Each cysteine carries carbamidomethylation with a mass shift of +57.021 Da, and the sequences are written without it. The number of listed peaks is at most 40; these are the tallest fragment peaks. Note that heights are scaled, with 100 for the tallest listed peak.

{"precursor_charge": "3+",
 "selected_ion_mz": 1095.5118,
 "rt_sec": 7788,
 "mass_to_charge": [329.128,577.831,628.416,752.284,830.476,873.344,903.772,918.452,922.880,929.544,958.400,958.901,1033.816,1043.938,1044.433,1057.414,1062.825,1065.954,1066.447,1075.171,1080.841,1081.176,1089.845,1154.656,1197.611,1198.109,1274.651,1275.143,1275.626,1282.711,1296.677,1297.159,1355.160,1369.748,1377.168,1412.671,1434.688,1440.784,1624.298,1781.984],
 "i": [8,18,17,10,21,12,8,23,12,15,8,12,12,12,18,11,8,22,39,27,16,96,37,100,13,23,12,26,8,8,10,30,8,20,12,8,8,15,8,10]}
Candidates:
1) VSCADCPTPYAKDLEVASQPQVSDVLAVAR with a calcium ion in place of two protons (+37.947 Da); the site is not settled, toss-up, 40%
Labelled peaks:
628.416	y6
830.476	y8 +SD
929.544	y9 +V
1154.656	y11 +PQ
577.831	y11^2
1282.711	y12 +Q
1369.748	y13 +S
1440.784	y14 +A
1781.984	y17 +LEV
1197.611	y22^2
752.284	b13^2
873.344	b15^2 +LE
922.880	b16^2 +V
958.400	b17^2 +A
1065.954	b19^2 +SQ
329.128	b3-H2O
1089.845	prec-NH3^3
958.901	b17^2 M+1
1066.447	b19^2 M+1
1198.109	y22^2 M+1

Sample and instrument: Species in the dataset: Leishmania tarentolae and Trypanosoma cruzi cruzi. The proteins underwent trypsin digestion. The peptides were measured on Q Exactive.